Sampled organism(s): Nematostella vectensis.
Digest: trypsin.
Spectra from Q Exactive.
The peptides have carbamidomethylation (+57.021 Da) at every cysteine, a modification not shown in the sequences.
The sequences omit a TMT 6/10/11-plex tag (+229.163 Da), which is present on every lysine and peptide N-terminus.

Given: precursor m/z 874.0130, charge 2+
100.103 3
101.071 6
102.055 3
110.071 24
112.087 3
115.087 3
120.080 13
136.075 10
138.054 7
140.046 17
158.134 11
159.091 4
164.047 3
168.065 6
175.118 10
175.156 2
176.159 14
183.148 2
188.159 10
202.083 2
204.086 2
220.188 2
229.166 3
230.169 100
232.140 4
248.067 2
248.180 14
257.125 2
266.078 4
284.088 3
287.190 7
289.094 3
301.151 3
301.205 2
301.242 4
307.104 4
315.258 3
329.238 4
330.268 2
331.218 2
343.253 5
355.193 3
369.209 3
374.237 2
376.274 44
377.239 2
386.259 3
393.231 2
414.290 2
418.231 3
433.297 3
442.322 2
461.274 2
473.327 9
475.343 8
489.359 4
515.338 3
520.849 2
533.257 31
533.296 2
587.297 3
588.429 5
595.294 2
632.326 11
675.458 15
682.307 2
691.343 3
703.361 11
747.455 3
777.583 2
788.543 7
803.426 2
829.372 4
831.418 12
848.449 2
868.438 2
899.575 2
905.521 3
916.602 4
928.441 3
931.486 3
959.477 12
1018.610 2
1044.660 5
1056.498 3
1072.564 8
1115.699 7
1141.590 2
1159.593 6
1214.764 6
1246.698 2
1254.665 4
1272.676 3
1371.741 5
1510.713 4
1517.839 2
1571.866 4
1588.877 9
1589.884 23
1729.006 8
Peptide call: GMDVAQQISLVK
Posterior probability: 99%
Mods: only the fixed ones; Molecular formula: C71[13C]8H137N17[15N]2O22S; Calculated monoisotopic mass: 1746.0115 Da; Precursor mass error: -0.1 ppm; Share of listed intensity explained: 48%; Residues whose order the peaks leave open: none
Ion assignments: imm(Q) 101.071, intact tag 230.169, b1 287.190, y1 376.274, b2 418.231, y2 475.343, b3 533.257, y3 588.429, b4 632.326, y4 675.458, b5 703.361, y5 788.543, a6 803.426, b6 831.418, y6-17 899.575, y6 916.602, a7 931.486, b7 959.477, y7 1044.660, b8 1072.564, y8 1115.699, b9-18 1141.590, b9 1159.593, y9 1214.764, b10-18 1254.665, b10 1272.676, b11 1371.741